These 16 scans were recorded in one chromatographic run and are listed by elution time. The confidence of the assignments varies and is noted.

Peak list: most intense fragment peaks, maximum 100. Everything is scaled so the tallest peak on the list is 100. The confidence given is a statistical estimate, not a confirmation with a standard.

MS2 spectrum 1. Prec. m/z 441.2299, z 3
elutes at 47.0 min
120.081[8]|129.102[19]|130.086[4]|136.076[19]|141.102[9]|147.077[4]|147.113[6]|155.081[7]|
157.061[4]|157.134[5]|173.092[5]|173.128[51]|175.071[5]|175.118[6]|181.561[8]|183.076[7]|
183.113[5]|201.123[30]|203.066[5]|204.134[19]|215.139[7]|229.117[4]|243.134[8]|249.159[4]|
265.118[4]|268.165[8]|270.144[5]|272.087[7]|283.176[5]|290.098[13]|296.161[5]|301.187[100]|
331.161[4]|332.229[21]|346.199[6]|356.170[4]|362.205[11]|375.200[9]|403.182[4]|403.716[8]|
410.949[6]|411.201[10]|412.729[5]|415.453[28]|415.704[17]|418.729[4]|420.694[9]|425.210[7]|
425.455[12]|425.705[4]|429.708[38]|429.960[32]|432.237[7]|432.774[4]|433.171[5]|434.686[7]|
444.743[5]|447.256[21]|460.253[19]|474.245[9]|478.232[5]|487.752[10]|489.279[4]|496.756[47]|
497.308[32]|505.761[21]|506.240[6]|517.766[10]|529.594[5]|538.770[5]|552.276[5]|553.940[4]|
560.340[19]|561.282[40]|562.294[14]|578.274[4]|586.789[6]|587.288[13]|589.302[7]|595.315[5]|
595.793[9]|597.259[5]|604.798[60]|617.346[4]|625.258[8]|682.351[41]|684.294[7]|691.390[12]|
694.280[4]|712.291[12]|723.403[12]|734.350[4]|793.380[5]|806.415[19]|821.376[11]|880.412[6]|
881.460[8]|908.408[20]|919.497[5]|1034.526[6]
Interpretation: no peptide assigned

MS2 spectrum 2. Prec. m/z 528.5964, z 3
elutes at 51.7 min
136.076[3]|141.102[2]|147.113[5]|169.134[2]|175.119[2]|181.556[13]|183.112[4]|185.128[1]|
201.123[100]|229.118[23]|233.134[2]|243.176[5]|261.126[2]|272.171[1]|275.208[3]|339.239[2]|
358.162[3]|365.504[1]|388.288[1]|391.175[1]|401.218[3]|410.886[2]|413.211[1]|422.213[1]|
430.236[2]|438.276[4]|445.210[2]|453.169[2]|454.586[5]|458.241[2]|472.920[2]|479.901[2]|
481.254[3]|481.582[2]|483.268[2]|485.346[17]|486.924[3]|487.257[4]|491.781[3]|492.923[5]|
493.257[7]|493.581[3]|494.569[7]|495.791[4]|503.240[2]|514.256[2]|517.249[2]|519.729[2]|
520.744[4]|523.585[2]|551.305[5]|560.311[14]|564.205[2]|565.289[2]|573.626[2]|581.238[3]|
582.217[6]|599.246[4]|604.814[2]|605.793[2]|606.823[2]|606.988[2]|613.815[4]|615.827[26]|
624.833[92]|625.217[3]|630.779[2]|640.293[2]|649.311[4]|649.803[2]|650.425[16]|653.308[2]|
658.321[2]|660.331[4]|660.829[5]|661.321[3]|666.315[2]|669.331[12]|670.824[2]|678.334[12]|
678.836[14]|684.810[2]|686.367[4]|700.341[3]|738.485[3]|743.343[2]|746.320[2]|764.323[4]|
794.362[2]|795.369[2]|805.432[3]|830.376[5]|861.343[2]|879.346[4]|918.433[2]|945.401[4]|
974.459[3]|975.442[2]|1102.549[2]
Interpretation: DLEEDH[+15.9949]AC[+57.0215]IPIKK (65%)
What each peak is:
- 201.123: a2
- 229.118: b2
- 485.346: y4
- 678.836: y11(2+)+i
- 678.334: y11(2+)
- 669.331: y11-H2O(2+)
- 147.113: y1
- 243.176: y4(2+)
- 613.815: y10(2+)
- 358.162: b3
- 275.208: y2
- 491.781: y8(2+)
- 604.814: y10-H2O(2+)
- 339.239: PIK internal
- 483.268: y8-NH3(2+)
- 388.288: y3

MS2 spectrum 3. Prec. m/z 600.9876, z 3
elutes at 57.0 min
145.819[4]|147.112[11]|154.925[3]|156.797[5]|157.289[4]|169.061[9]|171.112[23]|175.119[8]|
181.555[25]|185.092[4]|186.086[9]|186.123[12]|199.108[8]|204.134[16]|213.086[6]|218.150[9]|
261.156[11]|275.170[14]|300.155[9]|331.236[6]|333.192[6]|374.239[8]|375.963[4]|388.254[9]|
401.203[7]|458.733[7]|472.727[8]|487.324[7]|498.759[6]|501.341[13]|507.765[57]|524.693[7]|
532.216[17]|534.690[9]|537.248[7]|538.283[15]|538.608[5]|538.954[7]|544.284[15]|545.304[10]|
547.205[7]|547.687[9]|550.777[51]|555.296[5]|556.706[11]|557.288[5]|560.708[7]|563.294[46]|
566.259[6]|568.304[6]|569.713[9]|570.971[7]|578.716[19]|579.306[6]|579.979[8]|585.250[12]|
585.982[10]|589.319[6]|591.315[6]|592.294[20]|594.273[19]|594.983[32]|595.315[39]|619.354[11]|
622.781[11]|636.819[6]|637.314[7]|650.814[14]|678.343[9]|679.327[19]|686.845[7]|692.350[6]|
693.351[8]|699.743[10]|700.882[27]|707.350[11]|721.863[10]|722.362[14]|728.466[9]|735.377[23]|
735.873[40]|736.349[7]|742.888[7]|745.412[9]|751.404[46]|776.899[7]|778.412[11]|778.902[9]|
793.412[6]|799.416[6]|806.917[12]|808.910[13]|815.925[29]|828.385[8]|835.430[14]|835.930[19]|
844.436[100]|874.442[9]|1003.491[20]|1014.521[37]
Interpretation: unknown

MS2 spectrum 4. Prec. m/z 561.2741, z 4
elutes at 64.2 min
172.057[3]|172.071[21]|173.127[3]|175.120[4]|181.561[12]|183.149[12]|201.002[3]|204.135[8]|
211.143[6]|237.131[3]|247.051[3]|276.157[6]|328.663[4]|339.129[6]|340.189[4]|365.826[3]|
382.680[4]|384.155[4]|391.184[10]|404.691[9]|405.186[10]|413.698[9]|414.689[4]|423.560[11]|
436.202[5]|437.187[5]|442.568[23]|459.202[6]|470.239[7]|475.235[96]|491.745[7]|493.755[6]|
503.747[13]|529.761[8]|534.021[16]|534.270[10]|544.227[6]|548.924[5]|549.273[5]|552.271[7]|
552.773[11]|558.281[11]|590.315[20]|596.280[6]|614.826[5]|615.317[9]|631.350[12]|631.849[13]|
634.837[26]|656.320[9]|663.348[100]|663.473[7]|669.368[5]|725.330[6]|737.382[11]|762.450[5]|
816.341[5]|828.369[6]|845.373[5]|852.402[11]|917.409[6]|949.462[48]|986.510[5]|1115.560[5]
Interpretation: VAHSFNC[+57.0215]TPIEGM[+15.9949]LSH[+57.0215]QLK (25%); alternatively VAHSFNC[+57.0215]TPIEGM[+15.9949]LSHQLK[+57.0215] (15%)
What each peak is (best match):
- 663.348: y11(2+)
- 442.568: y11(3+)
- 631.849: y11-CH4SO(2+)+i
- 631.350: y11-CH4SO(2+)
- 558.281: y9(2+)
- 656.320: b6
- 917.409: b8
- 493.755: y8(2+)
- 459.202: b8(2+)
- 1115.560: y9
- 549.273: y9-H2O(2+)
- 986.510: y8
- 614.826: y10(2+)
- 816.341: b7
- 669.368: y5
- 328.663: b6(2+)
- 340.189: PIE internal

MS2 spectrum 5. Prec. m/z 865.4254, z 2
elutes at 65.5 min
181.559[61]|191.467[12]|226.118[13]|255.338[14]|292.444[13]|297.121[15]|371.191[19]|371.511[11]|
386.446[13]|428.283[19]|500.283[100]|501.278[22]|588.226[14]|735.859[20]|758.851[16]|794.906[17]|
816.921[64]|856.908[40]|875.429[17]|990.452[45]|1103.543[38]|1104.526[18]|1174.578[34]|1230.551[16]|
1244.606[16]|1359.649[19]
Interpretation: no confident match

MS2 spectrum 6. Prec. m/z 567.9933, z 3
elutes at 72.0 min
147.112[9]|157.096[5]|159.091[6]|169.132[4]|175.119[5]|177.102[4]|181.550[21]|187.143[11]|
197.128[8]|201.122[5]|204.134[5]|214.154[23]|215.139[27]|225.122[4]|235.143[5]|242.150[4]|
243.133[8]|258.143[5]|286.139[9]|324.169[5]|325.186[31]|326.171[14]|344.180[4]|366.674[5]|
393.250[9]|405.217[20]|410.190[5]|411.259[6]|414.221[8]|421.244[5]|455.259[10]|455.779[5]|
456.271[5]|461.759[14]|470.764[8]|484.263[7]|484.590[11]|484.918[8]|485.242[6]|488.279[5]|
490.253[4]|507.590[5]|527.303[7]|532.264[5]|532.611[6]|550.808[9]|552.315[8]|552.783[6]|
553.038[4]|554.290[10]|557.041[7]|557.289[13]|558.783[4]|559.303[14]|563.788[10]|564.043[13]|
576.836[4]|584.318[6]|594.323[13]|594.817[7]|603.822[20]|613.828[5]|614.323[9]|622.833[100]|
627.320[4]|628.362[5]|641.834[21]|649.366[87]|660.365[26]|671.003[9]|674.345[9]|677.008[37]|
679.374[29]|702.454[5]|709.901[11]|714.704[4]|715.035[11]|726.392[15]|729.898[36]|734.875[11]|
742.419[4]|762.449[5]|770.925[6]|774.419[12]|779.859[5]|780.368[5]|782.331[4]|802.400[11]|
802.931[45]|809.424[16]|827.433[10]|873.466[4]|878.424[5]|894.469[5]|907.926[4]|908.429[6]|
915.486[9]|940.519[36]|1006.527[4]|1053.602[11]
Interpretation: RPTSAGGLSLLPPPPGGK (90%)
PTMs: none | Mass error: +0.4 ppm | Bond coverage: 8 of 17 | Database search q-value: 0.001 | From protein: Adaptin ear-binding coat-associated protein 2 (Necap2, Q9D1J1) | Order taken from the database: R1-G7, L8-S9, P14-G16
What each peak is:
- 649.366: y7
- 940.519: b10
- 325.186: y7(2+)
- 405.217: b9-H2O(2+)
- 809.424: b9-H2O
- 461.759: b10-H2O(2+)
- 1053.602: b11
- 455.259: y5
- 827.433: b9
- 147.112: y1
- 286.139: PTS internal
- 414.221: b9(2+)
- 470.764: b10(2+)
- 552.315: y6
- 527.303: b11(2+)
- 411.259: SLLP internal
- 204.134: y2
- 258.143: GLS internal
- 762.449: y8
- 627.320: b7

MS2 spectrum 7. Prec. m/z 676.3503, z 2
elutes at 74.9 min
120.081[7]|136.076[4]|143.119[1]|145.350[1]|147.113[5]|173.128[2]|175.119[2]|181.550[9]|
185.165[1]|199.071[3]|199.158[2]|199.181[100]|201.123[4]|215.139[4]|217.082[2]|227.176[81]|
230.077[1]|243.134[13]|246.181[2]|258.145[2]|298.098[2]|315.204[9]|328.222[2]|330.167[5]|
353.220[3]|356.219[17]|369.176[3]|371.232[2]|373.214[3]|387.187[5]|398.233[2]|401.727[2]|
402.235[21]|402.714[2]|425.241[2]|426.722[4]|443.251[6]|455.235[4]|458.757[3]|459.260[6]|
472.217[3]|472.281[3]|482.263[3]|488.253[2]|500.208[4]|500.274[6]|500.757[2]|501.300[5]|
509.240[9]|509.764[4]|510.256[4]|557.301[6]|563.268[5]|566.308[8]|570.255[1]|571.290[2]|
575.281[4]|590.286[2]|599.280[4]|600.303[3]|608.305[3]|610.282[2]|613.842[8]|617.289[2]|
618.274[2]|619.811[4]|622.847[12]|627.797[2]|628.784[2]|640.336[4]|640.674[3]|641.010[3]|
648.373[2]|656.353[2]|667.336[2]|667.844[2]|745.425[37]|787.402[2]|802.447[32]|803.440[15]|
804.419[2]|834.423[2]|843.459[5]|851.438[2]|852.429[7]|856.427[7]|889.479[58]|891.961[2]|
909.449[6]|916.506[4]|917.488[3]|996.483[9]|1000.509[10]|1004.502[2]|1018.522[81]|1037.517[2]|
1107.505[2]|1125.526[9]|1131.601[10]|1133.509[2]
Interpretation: not identified

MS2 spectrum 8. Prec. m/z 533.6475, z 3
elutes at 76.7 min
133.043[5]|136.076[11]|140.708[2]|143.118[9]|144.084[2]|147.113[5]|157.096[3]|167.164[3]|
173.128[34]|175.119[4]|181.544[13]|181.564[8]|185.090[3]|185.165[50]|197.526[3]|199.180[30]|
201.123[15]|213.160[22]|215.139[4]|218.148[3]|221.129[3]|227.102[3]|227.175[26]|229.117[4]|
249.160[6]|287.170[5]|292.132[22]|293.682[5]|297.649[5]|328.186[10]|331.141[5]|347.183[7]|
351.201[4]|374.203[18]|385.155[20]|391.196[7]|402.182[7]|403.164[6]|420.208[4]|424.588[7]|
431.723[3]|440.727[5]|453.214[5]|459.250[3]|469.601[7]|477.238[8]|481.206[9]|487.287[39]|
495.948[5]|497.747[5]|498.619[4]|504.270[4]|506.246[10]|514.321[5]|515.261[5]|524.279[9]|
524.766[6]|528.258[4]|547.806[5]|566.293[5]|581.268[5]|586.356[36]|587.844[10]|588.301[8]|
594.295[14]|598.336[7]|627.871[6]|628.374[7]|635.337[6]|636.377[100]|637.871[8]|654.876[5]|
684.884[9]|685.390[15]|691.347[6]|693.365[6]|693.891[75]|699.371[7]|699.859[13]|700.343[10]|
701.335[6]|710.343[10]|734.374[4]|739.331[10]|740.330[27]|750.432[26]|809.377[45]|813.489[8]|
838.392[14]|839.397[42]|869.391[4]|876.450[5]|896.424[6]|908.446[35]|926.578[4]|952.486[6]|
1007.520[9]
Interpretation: VLDPFTIK[+57.0215]PLDRK (35%); alternatively VLDPFTIKPLD[+57.0215]RK (35%)
What each peak is (best match):
- 636.377: y10(2+)
- 693.891: y11(2+)
- 185.165: a2
- 750.432: y12(2+)
- 213.160: b2
- 587.844: y9(2+)
- 328.186: b3
- 684.884: y11-H2O(2+)
- 813.489: y6
- 628.374: y5
- 424.588: y10(3+)
- 514.321: y8(2+)
- 147.113: y1
- 926.578: y7

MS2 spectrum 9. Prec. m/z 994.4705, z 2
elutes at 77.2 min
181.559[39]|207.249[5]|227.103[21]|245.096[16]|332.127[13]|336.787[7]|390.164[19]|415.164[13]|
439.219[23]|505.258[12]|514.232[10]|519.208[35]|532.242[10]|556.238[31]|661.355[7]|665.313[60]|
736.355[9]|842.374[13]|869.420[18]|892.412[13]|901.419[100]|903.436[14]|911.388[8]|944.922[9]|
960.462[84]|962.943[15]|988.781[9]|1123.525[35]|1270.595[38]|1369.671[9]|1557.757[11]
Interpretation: SVPM[+15.9949]STVFYPSDGVATE[+57.0215]K (30%)
What each peak is:
- 901.419: y16(2+)
- 960.462: y9
- 1270.595: y11
- 1123.525: y10
- 869.420: y16-CH4SO(2+)
- 245.096: PM[+15.9949] internal
- 892.412: y16-H2O(2+)
- 332.127: PM[+15.9949]S internal
- 505.258: y4
- 1557.757: y14
- 532.242: PM[+15.9949]STV internal
- 1369.671: y12
- 661.355: y6

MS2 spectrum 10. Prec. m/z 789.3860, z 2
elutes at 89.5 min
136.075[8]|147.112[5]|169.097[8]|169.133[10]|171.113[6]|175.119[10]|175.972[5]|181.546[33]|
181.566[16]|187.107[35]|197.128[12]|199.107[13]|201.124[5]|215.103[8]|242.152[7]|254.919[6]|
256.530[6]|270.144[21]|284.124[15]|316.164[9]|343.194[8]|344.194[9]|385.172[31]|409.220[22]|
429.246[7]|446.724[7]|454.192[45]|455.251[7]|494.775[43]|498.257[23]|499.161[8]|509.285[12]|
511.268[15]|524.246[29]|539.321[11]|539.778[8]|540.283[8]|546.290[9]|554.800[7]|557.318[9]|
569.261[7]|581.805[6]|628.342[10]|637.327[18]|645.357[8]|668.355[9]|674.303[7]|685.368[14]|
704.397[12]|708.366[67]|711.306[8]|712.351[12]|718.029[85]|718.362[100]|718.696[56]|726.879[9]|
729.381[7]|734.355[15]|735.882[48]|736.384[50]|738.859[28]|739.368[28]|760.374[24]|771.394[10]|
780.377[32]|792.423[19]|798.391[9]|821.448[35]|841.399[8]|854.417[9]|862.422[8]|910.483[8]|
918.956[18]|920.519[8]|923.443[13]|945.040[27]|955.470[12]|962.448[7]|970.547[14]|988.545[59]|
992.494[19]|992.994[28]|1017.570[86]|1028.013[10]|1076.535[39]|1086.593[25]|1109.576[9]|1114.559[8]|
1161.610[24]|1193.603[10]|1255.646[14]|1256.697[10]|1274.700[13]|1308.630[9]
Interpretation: TPADC[+57.0215]P[+15.9949]VIAIDSFR (70%)
What each peak is:
- 708.366: y6
- 821.448: y7
- 780.377: p-H2O(2+)
- 385.172: b4
- 524.246: y4
- 738.859: y13(2+)
- 409.220: y3
- 270.144: b3
- 637.327: y5
- 284.124: PAD internal
- 199.107: b2
- 175.119: y1
- 1193.603: y10
- 1308.630: y11
- 920.519: y8
- 242.152: a3
- 171.113: a2

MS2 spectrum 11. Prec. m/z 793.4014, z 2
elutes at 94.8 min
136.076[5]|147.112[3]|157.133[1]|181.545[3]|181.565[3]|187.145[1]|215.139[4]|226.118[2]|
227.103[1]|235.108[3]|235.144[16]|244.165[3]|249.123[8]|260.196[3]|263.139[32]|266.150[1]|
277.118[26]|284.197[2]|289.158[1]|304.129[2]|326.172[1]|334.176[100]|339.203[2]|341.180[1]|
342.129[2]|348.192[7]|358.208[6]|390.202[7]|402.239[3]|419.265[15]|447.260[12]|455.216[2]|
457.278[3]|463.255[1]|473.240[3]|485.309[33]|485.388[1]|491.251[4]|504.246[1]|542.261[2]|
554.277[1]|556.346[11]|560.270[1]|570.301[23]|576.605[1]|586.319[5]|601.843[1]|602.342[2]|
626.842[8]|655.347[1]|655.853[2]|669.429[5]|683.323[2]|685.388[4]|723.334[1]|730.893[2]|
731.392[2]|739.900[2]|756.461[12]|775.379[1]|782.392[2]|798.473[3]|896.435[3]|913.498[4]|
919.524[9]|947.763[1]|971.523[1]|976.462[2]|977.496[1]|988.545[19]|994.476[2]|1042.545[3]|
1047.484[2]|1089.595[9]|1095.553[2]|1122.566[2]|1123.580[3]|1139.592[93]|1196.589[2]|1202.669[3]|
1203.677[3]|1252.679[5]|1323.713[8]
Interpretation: no peptide assigned

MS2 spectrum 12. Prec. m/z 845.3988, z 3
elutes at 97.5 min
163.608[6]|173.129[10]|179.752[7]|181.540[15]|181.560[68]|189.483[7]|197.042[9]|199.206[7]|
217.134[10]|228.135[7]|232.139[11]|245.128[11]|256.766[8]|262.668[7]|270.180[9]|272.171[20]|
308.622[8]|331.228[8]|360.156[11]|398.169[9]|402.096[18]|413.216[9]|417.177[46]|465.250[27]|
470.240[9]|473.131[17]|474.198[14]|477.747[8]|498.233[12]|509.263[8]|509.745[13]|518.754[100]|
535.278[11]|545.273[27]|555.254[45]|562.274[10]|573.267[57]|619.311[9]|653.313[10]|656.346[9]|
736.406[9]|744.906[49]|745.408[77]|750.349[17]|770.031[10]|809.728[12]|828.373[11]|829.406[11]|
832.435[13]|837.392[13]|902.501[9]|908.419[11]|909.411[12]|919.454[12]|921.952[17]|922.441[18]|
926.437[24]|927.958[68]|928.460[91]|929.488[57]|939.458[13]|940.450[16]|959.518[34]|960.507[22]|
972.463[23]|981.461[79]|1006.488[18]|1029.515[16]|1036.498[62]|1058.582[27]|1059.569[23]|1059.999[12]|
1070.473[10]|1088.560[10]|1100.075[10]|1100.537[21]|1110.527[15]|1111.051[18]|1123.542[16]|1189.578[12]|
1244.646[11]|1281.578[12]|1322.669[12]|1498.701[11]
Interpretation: GPFDGVPTTAYFSASPPSLC[+57.0215]P[+15.9949]HGR (15%); alternatively GPFDGVPTTAYFSASPPSLC[+57.0215]PH[+15.9949]GR (10%); alternatively GPFDGVPTTAYFSASPP[+15.9949]SLC[+57.0215]PHGR (10%)
What each peak is (best match):
- 518.754: y9(2+)
- 981.461: y18(2+)
- 1036.498: y9
- 573.267: b6
- 417.177: b4
- 555.254: b6-H2O
- 545.273: a6
- 972.463: y18-H2O(2+)
- 1123.542: y10
- 474.198: b5
- 509.745: y9-H2O(2+)
- 939.458: y8
- 1281.578: y12
- 232.139: y2
- 360.156: PFD internal
- 1498.701: b15
- 562.274: y10(2+)
- 398.169: YFS internal

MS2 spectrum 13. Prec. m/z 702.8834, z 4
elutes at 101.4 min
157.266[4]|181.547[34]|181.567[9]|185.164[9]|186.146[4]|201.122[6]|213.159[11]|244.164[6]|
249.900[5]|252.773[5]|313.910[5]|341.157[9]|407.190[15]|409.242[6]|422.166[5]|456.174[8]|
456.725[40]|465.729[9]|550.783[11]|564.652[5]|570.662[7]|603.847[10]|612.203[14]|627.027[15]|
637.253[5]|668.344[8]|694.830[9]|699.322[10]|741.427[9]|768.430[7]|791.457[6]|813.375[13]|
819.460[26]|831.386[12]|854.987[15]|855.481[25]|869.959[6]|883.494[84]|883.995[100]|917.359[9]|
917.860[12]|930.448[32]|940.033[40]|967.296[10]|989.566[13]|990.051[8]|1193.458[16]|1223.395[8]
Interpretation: SK[+57.0215]DDQVTVIGAGVTLHEALAAAESLKK (20%); alternatively SKD[+57.0215]DQVTVIGAGVTLHEALAAAESLKK (5%); alternatively SKDD[+57.0215]QVTVIGAGVTLHEALAAAESLKK (5%)
What each peak is (best match):
- 883.995: y18(2+)+i
- 883.494: y18(2+)
- 940.033: y19(2+)
- 456.725: b8-H2O(2+)
- 930.448: b8
- 819.460: y16(2+)
- 855.481: y17(2+)+i
- 854.987: y17(2+)
- 627.027: y19(3+)
- 407.190: b7-H2O(2+)
- 989.566: y20(2+)
- 813.375: b7-H2O
- 831.386: b7
- 213.159: VI internal
- 550.783: b10(2+)
- 741.427: y14(2+)
- 465.729: b8(2+)
- 185.164: VI-CO internal
- 409.242: y8(2+)
- 201.122: VT internal

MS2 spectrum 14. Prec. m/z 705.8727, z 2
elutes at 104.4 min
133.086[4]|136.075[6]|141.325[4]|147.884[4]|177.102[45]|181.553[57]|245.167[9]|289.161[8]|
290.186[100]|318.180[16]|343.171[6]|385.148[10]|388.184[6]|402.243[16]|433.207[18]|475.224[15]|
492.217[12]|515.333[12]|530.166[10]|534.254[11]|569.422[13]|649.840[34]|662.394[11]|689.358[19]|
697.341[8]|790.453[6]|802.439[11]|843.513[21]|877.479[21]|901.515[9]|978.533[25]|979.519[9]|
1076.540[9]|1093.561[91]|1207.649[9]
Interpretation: [+57.0215]-FIDTSQFILNR (65%)
What each peak is:
- 290.186: a2
- 1093.561: y9
- 177.102: a1
- 978.533: y8
- 877.479: y7
- 433.207: b3
- 318.180: b2
- 402.243: y3
- 515.333: y4
- 662.394: y5
- 534.254: b4
- 1076.540: y9-NH3
- 289.161: y2
- 790.453: y6

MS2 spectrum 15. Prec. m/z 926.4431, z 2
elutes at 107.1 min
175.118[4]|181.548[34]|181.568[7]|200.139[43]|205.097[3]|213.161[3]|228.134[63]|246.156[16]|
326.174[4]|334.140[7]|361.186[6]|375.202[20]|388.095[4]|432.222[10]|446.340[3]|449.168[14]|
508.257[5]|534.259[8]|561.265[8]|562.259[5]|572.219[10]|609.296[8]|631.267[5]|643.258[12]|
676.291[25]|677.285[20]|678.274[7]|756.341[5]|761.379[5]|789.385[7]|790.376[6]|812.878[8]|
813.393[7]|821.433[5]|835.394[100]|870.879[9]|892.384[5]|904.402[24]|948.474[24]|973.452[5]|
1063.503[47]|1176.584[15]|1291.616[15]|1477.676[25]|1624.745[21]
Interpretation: [+57.0215]-VAFGEDIDLPETFDAR (70%)
What each peak is:
- 835.394: y7
- 228.134: b2
- 1063.503: y9
- 200.139: a2
- 676.291: b6
- 1477.676: y13
- 904.402: b8
- 948.474: y8
- 1624.745: y14
- 375.202: b3
- 246.156: y2
- 1291.616: y11
- 1176.584: y10
- 449.168: FGED internal
- 432.222: b4
- 609.296: y5
- 812.878: y14(2+)
- 561.265: b5
- 334.140: FGE internal
- 789.385: b7
- 361.186: y3
- 508.257: y4
- 761.379: a7
- 175.118: y1
- 205.097: FG internal

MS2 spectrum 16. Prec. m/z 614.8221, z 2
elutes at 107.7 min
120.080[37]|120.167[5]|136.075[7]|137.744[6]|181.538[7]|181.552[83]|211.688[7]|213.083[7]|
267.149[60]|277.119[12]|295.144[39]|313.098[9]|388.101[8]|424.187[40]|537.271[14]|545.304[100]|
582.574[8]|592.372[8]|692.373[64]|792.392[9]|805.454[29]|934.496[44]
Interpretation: FFELFPSVSR (90%)
PTMs: none | Mass error: +0.7 ppm | Bond coverage: 4 of 9 | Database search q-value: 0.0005 | Order taken from the database: P6-R10
What each peak is:
- 545.304: y5
- 692.373: y6
- 267.149: a2
- 934.496: y8
- 424.187: b3
- 295.144: b2
- 120.080: imm(F)
- 805.454: y7
- 537.271: b4
- 277.119: FE internal

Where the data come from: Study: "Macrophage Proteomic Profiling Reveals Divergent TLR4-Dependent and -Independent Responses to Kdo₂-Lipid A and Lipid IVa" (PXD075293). Biological source: Mus musculus. Sample details: strain: immortalized bone-marrow-derived macrophages (iBMDM); material: cells; genotype: wild type; treatment: Pam3CSK4 priming then transfected Kdo2-lipid A (double stimulation); time: 6 h priming then 24 h transfection. Protease: trypsin. Instrument: LTQ Orbitrap Elite; fragmentation: HCD.